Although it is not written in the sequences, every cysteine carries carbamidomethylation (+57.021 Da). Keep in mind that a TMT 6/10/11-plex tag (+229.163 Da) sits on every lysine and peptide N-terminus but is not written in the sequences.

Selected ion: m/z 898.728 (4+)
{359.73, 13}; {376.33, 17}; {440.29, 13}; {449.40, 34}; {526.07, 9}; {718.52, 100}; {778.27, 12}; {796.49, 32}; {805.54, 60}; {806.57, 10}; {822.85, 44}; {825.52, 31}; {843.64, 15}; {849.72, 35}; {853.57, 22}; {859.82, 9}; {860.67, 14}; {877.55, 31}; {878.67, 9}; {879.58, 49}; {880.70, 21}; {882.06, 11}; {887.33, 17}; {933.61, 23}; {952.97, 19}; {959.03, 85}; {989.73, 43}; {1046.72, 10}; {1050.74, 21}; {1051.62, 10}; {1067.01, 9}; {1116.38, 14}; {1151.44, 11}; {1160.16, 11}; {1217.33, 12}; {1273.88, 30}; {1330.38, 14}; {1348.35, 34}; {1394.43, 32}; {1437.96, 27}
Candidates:
#1 HSVTAATPPPSPTSGESGDLLSNLLQSPSSAK, good
Modifications: only the fixed ones | Chemical formula: C149[13C]8H257N39[15N]2O54 | Share of listed intensity explained: 53% | From protein: Exportin-6 (XPO6, Q96QU8) | Measured neutral mass: 3590.883 Da
Labelled peaks:
- y1, 376.33
- y5, 718.52
- y5++, 359.73
- y6, 805.54
- y7, 933.61
- y8, 1046.72
- y25++, 1348.35
- b6, 796.49
- b7++, 449.40
- b22++, 1160.16
- b23++, 1217.33
- b25++, 1330.38
- b26++, 1394.43
- b27++, 1437.96
- b7-H2O, 879.58
- b22-H2O++, 1151.44
- y10 or b24++, 1273.88
- y6 M+1, 806.57
- b7-H2O M+1, 880.70

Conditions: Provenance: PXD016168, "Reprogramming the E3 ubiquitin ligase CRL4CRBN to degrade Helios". In terms of species, the sample is from Homo sapiens. Sample details: run type: fraction series; strain: Jurkat; material: cells; health: T-cell acute lymphoblastic leukemia cell line; time: 4 hours; tmt channels: vehicle (DMSO) x3, ALV1 1 µM, ALV2 1 µM; fraction: 21. Digestion: trypsin. The mass spectrometer used was Orbitrap Fusion Lumos, with CID as the fragmentation method. Fragment m/z values are accurate only to about 0.5.